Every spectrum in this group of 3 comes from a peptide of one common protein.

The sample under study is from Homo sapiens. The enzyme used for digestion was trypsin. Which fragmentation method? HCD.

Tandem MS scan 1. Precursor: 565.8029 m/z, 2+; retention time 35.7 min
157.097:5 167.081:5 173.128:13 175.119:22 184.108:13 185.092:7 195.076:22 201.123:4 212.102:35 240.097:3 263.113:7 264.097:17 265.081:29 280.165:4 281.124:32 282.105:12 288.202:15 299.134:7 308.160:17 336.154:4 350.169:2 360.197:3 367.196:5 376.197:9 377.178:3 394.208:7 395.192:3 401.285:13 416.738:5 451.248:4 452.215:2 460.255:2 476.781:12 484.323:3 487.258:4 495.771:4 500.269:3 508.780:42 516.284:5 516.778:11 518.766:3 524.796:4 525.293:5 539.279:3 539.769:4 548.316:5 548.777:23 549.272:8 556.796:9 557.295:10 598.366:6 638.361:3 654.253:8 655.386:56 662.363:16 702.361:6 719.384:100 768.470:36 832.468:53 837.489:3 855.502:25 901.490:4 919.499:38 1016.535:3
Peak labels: {"719.384": "y6", "655.386": "y6-64", "832.468": "y7", "508.780": "y9^2", "919.499": "y8", "768.470": "y7-64", "212.102": "b2", "281.124": "b3-18", "855.502": "y8-64", "175.119": "y1", "195.076": "b2-17", "662.363": "y5", "288.202": "y2", "401.285": "y3", "173.128": "int SL-28", "184.108": "a2", "282.105": "b3-17", "476.781": "y9-64^2", "557.295": "p-18^2 M+1", "556.796": "p-18^2", "299.134": "b3", "394.208": "b4-18", "185.092": "int PS", "598.366": "y5-64", "702.361": "y6-17", "157.097": "int PS-28", "416.738": "y7^2", "548.316": "y4", "167.081": "int PS-18", "901.490": "y8-18", "451.248": "y8-18^2", "201.123": "int SL", "484.323": "y4-64", "395.192": "b4-17", "500.269": "y9-17^2", "360.197": "y6^2", "452.215": "b5-17", "460.255": "y8^2"}
Candidate peptides:
1. NPSLGNM[+15.9949]ILR - confident, 99%

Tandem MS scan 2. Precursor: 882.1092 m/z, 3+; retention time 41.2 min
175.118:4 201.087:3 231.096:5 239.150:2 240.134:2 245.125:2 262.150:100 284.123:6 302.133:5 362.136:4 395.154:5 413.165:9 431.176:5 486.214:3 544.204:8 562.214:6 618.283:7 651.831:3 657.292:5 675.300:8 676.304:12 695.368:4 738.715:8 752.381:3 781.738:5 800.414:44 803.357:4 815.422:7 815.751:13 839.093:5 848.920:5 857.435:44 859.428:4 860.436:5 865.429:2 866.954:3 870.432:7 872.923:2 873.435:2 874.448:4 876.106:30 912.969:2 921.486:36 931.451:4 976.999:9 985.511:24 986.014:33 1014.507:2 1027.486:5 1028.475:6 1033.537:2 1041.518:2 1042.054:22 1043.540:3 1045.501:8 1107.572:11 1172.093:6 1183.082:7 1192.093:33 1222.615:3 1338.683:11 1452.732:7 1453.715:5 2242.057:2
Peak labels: {"262.150": "y2", "857.435": "y16^2", "800.414": "y15^2", "921.486": "y17^2", "986.014": "y18^2 M+1", "1192.093": "b22^2", "876.106": "p-18^3", "985.511": "y18^2", "1042.054": "y19^2", "1107.572": "y20^2", "976.999": "y18-17^2", "413.165": "b4-18", "544.204": "b5-18", "675.300": "b6", "1045.501": "b9", "1183.082": "b22-18^2", "870.432": "y8-17", "618.283": "y6", "1172.093": "y21^2", "562.214": "b5", "1028.475": "b9-17", "284.123": "b3-18", "657.292": "b6-18", "231.096": "int TE", "1027.486": "b9-18", "781.738": "y21^3", "431.176": "b4", "302.133": "b3", "839.093": "y23^3", "848.920": "y16-17^2", "803.357": "b7", "362.136": "int TEM", "175.118": "y1", "931.451": "b8", "651.831": "y12^2", "201.087": "b2", "1222.615": "y22^2", "912.969": "y17-17^2", "1033.537": "y19-17^2", "245.125": "y2-17"}
Candidate peptides:
1. EATEMLQKNPSLGNMILRPGSDSR - confident, 99%

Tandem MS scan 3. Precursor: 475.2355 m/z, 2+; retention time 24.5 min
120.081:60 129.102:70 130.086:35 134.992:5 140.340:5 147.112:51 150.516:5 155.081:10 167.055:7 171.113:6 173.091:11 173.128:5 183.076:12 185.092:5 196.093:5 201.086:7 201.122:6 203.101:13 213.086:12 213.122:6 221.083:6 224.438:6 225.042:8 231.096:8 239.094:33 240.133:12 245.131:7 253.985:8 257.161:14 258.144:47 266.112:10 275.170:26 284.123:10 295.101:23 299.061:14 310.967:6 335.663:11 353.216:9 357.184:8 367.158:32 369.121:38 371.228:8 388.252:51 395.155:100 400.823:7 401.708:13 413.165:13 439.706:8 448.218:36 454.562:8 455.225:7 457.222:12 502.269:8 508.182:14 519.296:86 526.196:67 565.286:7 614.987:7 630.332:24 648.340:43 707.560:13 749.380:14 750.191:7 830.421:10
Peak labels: {"519.296": "y4", "129.102": "y1-18", "388.252": "y3", "147.112": "y1", "258.144": "y2-17", "648.340": "y5", "130.086": "y1-17", "275.170": "y2", "630.332": "y5-18", "257.161": "y2-18", "749.380": "y6", "401.708": "y7-18^2", "413.165": "b4-18", "183.076": "b2-18", "173.091": "a2", "284.123": "b3-18", "502.269": "y4-17", "371.228": "y3-17", "201.086": "b2"}
Candidate peptides:
1. EATEMLQK - confident, 99%

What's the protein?
Signal-transducing adaptor protein 1 (STAP1, Q9ULZ2).

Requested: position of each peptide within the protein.
EATEMLQK (186-193), EATEMLQKNPSLGNMILRPGSDSR (186-209), NPSLGNMILR (194-203).

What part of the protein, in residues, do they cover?
The covered part amounts to 24 of 295 residues (8%).